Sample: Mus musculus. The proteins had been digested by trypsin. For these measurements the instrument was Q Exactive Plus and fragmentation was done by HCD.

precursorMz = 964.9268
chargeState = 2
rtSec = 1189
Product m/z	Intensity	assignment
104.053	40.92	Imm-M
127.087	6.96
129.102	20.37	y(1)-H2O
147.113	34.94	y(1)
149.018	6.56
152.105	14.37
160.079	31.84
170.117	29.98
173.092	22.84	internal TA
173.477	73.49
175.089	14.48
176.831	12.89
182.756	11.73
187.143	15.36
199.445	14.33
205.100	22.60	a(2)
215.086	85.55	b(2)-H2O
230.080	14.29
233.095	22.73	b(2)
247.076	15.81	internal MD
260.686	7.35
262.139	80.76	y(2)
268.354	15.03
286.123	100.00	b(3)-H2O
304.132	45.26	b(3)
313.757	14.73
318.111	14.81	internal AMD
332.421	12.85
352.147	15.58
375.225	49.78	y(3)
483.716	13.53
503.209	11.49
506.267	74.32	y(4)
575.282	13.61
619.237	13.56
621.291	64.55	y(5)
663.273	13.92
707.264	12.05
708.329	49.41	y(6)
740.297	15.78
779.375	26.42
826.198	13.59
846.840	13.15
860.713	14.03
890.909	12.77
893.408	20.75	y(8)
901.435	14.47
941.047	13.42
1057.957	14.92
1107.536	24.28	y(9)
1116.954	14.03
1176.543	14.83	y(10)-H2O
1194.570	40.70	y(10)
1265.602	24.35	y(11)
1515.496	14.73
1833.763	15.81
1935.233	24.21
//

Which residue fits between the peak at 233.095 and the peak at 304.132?
Gap: 71.037 | Match: alanine (A) | Residue mass: 71.037

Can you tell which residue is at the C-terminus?
Lysine, written K.

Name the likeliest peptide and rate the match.
- MTAMDNASK[hydroxyisobutyryl]NASDMIDK - 90%

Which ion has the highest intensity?
That peak, m/z 286.123, is b(3)-H2O: the first 3 residues (MTA), charge 1+ after loss of water.

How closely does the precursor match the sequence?
Calculated m/z: 964.9236; error: +3.4 ppm.